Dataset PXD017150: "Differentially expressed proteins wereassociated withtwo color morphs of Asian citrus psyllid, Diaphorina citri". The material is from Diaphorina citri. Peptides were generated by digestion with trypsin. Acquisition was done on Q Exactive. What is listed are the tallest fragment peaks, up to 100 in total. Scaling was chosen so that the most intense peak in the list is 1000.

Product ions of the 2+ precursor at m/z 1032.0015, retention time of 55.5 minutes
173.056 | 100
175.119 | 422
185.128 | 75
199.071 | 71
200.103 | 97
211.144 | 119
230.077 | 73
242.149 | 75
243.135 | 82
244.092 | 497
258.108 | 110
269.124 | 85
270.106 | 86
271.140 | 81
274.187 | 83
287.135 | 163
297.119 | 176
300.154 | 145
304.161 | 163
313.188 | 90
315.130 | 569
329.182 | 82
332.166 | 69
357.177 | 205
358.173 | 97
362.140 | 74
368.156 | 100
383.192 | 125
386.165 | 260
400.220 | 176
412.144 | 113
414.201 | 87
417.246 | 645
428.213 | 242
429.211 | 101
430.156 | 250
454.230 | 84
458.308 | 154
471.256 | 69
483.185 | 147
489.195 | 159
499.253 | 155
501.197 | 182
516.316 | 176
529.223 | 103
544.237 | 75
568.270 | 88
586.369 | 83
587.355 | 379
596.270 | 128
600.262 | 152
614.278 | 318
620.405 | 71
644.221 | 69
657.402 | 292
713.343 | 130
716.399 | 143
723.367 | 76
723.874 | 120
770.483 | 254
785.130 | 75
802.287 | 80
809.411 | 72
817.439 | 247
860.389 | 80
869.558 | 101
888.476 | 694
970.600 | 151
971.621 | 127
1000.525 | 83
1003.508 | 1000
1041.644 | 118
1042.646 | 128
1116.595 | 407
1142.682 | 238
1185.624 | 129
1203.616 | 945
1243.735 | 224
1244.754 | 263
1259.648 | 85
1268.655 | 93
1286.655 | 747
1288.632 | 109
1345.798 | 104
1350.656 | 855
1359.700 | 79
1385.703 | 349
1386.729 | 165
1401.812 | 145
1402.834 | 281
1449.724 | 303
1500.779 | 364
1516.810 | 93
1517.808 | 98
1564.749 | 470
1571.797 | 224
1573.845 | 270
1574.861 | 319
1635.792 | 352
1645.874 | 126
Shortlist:
1. IADGAADVM(ox)SLDATEAVLER, very strong, 99%
Mods: oxidation on M9
Formula: C85H143N23O34S
Calculated mass: 2061.9889 Da
Share of listed intensity explained: 58%
Bonds covered: 18 of 19
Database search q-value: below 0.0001
Source protein: Transferrin (LOC103507786, A0A3Q0IQ04)
Protein positions: 417-436
Taxon: Diaphorina citri
Measured neutral mass: 2061.988 Da
Identified fragments: 175.119 -> y1 | 304.161 -> y2 | 417.246 -> y3 | 516.316 -> y4 | 587.355 -> y5 | 716.399 -> y6 | 817.439 -> y7 | 888.476 -> y8 | 1003.508 -> y9 | 1116.595 -> y10 | 1203.616 -> y11 | 1350.656 -> y12 | 1449.724 -> y13 | 1564.749 -> y14 | 1635.792 -> y15 | 185.128 -> b2 | 300.154 -> b3 | 357.177 -> b4 | 428.213 -> b5 | 499.253 -> b6 | 614.278 -> b7 | 713.343 -> b8 | 860.389 -> b9 | 287.135 -> y2-NH3 | 400.220 -> y3-NH3 | 1185.624 -> y11-H2O | 1286.655 -> y12-CH4SO | 1571.797 -> y15-CH4SO | 596.270 -> b7-H2O | 329.182 -> a4 | 471.256 -> a6 | 173.056 -> int DG | 200.103 -> int GAA | 243.135 -> int LE | 244.092 -> int ADG | 258.108 -> int AAD | 315.130 -> int ADGA | 362.140 -> int DVM(ox)
Apparently also in the isolation window: TSDNAGDGTTTATVLAQAIVR/2 at m/z 1031.53, with 274.187 -> y2 | 458.308 -> y4 | 489.195 -> b5 | 586.369 -> y5 | 657.402 -> y6 | 770.483 -> y7 | 869.558 -> y8 | 970.600 -> y9 | 1041.644 -> y10 | 1142.682 -> y11 | 1243.735 -> y12 | 1401.812 -> y14 | 1573.845 -> y16